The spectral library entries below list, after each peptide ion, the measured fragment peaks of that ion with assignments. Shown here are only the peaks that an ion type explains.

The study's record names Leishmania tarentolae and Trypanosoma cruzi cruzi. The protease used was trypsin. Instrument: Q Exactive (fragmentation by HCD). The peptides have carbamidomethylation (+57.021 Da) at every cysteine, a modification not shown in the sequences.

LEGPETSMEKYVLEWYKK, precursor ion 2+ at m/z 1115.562
BEGIN PEAKS
155.081 (20%) (int(GP));
159.092 (52%) (W immonium);
215.139 (28%) (a2);
227.103 (19%) (int(PE));
243.134 (28%) (b2);
257.198 (18%) (y2-H2O);
275.208 (100%) (y2);
284.124 (31%) (int(EGP));
292.165 (53%) (int(KY));
310.140 (17%) (int(PET-H2O));
328.150 (17%) (int(PET));
385.173 (16%) (int(GPET));
413.168 (15%) (int(EGPE));
438.270 (63%) (y3);
609.286 (12%) (b6-H2O);
624.351 (65%) (y4);
753.397 (35%) (y5);
866.481 (23%) (y6);
965.542 (26%) (y7);
1128.608 (40%) (y8);
1256.713 (25%) (y9);
1265.583 (16%) (b11);
1364.655 (28%) (b12);
1385.746 (27%) (y10);
1477.716 (13%) (b13);
1516.795 (26%) (y11);
1603.816 (31%) (y12);
1606.770 (27%) (b14);
1704.868 (32%) (y13);
1792.841 (12%) (b15)
END PEAKS
Assignment confidence: 0.99

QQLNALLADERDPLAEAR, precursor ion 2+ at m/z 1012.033
BEGIN PEAKS
175.119 (13%) (y1);
229.131 (2%) (a2);
239.113 (2%) (b2-H2O);
240.098 (3%) (b2-NH3);
246.156 (31%) (y2);
257.124 (5%) (b2);
370.208 (2%) (b3);
375.198 (2%) (y3);
401.179 (3%) (int(DER));
467.227 (2%) (b4-NH3);
528.775 (9%) (y9 2+);
538.263 (10%) (b5-NH3);
555.289 (2%) (b5);
651.348 (5%) (b6-NH3);
656.373 (100%) (y6);
668.374 (2%) (b6);
764.427 (2%) (b7-NH3);
771.400 (3%) (y7);
927.504 (3%) (y8);
949.506 (2%) (b9-H2O);
967.519 (5%) (b9);
1003.031 (17%) (precursor-H2O 2+);
1003.523 (53%) (precursor-NH3 2+);
1039.526 (3%) (y9-NH3);
1056.544 (17%) (y9);
1154.542 (3%) (y10-NH3);
1225.575 (4%) (y11-NH3);
1338.672 (4%) (y12-NH3);
1349.677 (5%) (b12-H2O);
1350.675 (10%) (b12-NH3);
1367.692 (46%) (b12);
1451.761 (2%) (y13-NH3);
1760.874 (3%) (b16-NH3);
1777.908 (8%) (b16);
1848.940 (2%) (b17)
END PEAKS
Assignment confidence: 0.99